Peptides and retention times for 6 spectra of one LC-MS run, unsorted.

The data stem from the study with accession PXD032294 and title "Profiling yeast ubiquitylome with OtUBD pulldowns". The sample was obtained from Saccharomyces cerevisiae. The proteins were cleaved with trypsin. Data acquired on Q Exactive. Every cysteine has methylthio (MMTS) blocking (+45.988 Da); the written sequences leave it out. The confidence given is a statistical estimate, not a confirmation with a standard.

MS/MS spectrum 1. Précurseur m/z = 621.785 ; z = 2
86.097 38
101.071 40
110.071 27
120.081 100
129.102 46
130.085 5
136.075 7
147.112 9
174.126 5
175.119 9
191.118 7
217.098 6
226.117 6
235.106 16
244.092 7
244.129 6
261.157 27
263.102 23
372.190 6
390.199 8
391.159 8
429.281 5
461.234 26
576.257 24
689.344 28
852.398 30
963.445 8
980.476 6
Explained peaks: y1 +K at 147.112, y2 +N at 261.157, y3 +E at 390.199, y4 +A at 461.234, y5 +D at 576.257, y6 +L at 689.344, y7 +Y at 852.398, y8 +Q at 980.476, b2 +FD at 263.102, b3 +Q at 391.159, y1-H2O at 129.102, y1-NH3 at 130.085, y2-NH3 at 244.129, y3-H2O at 372.190, y8-NH3 at 963.445, a2 at 235.106, DQ internal at 244.092, imm(L/I) at 86.097, imm(Q) at 101.071, imm(F) at 120.081, imm(Y) at 136.075
Call: FDQYLDAENK
ID confidence: confident
Recorded at 67.2 min

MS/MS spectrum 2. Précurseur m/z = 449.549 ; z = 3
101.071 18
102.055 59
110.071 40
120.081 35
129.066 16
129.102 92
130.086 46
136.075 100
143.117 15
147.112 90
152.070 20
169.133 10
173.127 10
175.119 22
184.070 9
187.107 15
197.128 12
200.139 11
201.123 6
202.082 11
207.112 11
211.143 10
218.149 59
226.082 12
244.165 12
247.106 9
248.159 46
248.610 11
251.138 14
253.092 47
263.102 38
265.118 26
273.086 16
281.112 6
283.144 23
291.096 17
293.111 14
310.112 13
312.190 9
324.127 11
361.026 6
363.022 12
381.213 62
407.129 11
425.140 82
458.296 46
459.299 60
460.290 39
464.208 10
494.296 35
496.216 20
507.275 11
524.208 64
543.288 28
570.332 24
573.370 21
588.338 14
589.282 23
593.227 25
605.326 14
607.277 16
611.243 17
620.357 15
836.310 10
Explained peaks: y1 +K at 147.112, y2 +A at 218.149, y3 +Y at 381.213, y4 +L at 494.296, b2 +DH at 253.092, b3 +G at 310.112, b4 +D at 425.140, b5 +V at 524.208, b6 +S at 611.243, y1-H2O at 129.102, y1-NH3 at 130.086, y2-H2O at 200.139, y2-NH3 at 201.123, y5-NH3 at 605.326, b4-H2O at 407.129, b6-H2O at 593.227, b8-NH3 at 836.310, a5 at 496.216, SN-H2O internal at 184.070, VS internal at 187.107, SN internal at 202.082, imm(Q) at 101.071, imm(H) at 110.071, imm(Y) at 136.075
Call: DHGDVSNQLYAK
ID confidence: confident
Recorded at 46.8 min

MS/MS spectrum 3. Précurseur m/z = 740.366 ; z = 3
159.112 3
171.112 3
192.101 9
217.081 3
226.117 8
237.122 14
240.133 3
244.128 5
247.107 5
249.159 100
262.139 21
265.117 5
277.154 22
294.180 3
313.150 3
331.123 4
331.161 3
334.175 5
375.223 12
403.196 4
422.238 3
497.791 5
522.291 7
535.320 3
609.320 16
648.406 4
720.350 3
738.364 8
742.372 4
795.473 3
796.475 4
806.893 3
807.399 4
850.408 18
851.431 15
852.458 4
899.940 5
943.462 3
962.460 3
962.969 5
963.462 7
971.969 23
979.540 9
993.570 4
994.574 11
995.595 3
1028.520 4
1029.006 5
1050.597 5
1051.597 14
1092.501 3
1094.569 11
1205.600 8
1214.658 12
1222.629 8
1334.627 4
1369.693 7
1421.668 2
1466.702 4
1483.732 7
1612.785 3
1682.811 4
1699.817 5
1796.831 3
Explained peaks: y2 +DK at 262.139, y3 +L at 375.223, y4 +F at 522.291, y5 +S at 609.320, y6 +E at 738.364, y8 +KL at 979.540, y9 +D at 1094.569, y10 +Q at 1222.629, y11 +F at 1369.693, y12 +N at 1483.732, y12++ at 742.372, y13 +E at 1612.785, y13++ at 806.893, y14 +S at 1699.817, y15++ +V at 899.940, y16++ +S at 943.462, y17++ +G at 971.969, y18++ +L at 1028.520, b2 +YL at 277.154, b3 +G at 334.175, y2-H2O at 244.128, y6-H2O at 720.350, y10-NH3 at 1205.600, y12-NH3 at 1466.702, y17-H2O++ at 962.969, y17-NH3++ at 963.462, b4-H2O at 403.196, a2 at 249.159, LG internal at 171.112, SE internal at 217.081, SEN internal at 331.123, GSVS internal at 331.161, y13++ isotope at 807.399
Call: YLGSVSENFQDKLESFLDK
ID confidence: confident
Recorded at 155.2 min

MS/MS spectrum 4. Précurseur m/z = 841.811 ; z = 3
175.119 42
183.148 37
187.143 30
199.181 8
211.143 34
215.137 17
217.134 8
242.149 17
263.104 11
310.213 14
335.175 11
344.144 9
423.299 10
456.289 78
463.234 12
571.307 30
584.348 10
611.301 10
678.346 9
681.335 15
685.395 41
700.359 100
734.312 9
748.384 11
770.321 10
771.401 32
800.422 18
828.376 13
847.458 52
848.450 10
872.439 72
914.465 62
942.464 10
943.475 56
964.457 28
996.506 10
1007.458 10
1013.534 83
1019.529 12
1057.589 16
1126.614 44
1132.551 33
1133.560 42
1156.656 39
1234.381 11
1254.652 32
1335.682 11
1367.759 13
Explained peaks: y1 +R at 175.119, y4 +PAI at 456.289, y5 +Q at 584.348, y6 +T at 685.395, y7 +D at 800.422, y8 +N at 914.465, y9 +V at 1013.534, y10 +I at 1126.614, y12 +IQ at 1367.759, b6 at 748.384, b7 +V at 847.458, b9 +PI at 1057.589, b10 +V at 1156.656, y9-NH3 at 996.506, PI-CO internal at 183.148, PI internal at 211.143, IQ internal at 242.149, VPI internal at 310.213, DEV internal at 344.144
Call: YLKDEVVPIVIQIVNDTQPAIR
ID confidence: confident
Recorded at 162.3 min

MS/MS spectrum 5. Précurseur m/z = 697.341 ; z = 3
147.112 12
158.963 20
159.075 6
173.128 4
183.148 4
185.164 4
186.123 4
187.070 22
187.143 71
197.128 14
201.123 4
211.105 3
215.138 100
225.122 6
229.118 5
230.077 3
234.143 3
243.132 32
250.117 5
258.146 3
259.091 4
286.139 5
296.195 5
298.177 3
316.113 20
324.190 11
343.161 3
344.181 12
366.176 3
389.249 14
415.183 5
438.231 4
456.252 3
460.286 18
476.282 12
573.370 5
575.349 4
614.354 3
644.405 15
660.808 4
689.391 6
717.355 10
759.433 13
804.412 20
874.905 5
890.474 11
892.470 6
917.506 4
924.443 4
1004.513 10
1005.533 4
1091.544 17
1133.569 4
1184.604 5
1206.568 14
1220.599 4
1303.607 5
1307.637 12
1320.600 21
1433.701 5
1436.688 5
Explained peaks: y1 +K at 147.112, y4 +GGK at 389.249, y5 +A at 460.286, y6 +L at 573.370, y7 +A at 644.405, y8 +D at 759.433, y9 +M at 890.474, y10 +N at 1004.513, y11 +S at 1091.544, y12 +D at 1206.568, y13 +N at 1320.600, y13++ at 660.808, y14 +L at 1433.701, y14++ at 717.355, y17++ +GEE at 874.905, y18++ +V at 924.443, b2 +EL at 243.132, b2-H2O at 225.122, b3-H2O at 324.190, a2 at 215.138, GE-CO internal at 159.075, GK internal at 186.123, GE internal at 187.070, ND internal at 230.077, EE internal at 259.091, VGE internal at 286.139, GEE internal at 316.113, LND internal at 343.161, VGEE internal at 415.183
Call: ELVGEELNDSNMDALAGGKK
ID confidence: confident
Recorded at 102.3 min

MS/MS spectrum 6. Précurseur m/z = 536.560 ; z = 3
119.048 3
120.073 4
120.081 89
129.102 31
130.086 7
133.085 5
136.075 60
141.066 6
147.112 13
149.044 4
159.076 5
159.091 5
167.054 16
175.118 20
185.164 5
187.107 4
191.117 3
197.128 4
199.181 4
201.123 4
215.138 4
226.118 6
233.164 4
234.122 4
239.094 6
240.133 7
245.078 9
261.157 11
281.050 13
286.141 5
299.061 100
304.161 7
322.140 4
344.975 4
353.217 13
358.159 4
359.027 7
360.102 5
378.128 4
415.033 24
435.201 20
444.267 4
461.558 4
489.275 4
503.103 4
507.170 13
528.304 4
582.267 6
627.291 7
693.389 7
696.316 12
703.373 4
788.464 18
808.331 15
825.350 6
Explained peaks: y1 +R at 175.118, y2 +E at 304.161, y3 +M at 435.201, y4 +F at 582.267, y5 +N at 696.316, y6 +E at 825.350, b3 +FDD at 378.128, b4 +E at 507.170, y6-NH3 at 808.331, DEI internal at 358.159, DDE internal at 360.102, imm(F) at 120.081, imm(Y) at 136.075
Call: FDDEIYENFMER
ID confidence: confident
Recorded at 134.2 min